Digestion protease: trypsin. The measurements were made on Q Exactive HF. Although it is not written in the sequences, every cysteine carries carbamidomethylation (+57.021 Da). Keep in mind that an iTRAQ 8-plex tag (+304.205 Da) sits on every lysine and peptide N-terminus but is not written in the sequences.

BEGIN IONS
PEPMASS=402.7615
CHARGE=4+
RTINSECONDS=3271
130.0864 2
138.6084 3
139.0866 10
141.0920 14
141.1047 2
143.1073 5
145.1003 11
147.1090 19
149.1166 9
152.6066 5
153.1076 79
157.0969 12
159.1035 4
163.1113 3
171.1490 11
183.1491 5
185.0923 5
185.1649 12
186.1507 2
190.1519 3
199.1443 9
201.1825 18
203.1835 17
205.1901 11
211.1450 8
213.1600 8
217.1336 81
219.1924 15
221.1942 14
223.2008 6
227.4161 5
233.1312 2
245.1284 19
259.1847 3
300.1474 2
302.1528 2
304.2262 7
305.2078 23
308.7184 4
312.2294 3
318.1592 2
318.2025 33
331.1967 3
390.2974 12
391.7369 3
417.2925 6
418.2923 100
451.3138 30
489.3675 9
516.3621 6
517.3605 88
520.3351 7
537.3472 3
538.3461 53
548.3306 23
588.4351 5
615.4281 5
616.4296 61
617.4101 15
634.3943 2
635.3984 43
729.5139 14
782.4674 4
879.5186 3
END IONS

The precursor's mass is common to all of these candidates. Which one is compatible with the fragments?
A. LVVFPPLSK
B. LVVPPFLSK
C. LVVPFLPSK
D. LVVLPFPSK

D fits best. Matched fragment ions of the b and y series: 5 for A, 5 for B, 7 for C and 11 for D.

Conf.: firm
Assignments: b1 418.2923 | b2 517.3605 | int(PF-CO) 217.1336 | b3 616.4296 | y2 538.3461 | y3 635.3984 | y3(2+) 318.2025 | y1 451.3138 | whole tag 305.2078 | int(PF) 245.1284 | b4 729.5139 | a1 390.2974 | int(VL-CO) 185.1649 | int(PS-CO) 157.0969 | int(VV-CO) 171.1490 | a2 489.3675 | int(VV) 199.1443 | int(VL) 213.1600 | y2-H2O 520.3351 | int(PS) 185.0923 | a3 588.4351 | y4 782.4674 | y4(2+) 391.7369 | y5 879.5186